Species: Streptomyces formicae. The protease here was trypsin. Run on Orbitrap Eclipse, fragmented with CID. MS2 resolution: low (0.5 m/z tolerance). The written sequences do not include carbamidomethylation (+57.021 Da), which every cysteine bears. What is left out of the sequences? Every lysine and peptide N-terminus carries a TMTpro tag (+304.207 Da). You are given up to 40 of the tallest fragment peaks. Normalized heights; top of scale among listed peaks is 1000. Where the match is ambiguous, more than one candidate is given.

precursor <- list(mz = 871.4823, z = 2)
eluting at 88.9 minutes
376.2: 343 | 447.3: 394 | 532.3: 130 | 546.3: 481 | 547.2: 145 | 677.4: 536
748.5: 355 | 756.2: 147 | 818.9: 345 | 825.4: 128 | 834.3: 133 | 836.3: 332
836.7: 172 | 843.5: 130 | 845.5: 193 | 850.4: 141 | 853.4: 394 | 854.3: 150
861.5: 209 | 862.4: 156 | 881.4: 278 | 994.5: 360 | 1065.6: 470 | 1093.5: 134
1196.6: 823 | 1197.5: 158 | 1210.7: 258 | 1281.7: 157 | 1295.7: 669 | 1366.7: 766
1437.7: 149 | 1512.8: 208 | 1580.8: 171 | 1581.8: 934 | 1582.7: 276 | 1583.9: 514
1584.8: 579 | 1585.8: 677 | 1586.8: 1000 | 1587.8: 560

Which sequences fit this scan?
AAVMALSYVAQSAR
Certainty: 99%
Other candidates: none in contention

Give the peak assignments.
y11+ at 1196.6, y13+ at 1366.7, y12+ at 1295.7, b4+ at 677.4, b3+ at 546.3, y10+ at 1065.6, b2+ at 447.3, y9+ at 994.5, b5+ at 748.5, b1+ at 376.2, y8+ at 881.4, b9+ at 1210.7, b6+ at 861.5, y11+ isotope at 1197.5, b10+ at 1281.7, b3+ isotope at 547.2, b8-H2O+ at 1093.5, b6-H2O+ at 843.5, y5+ at 532.3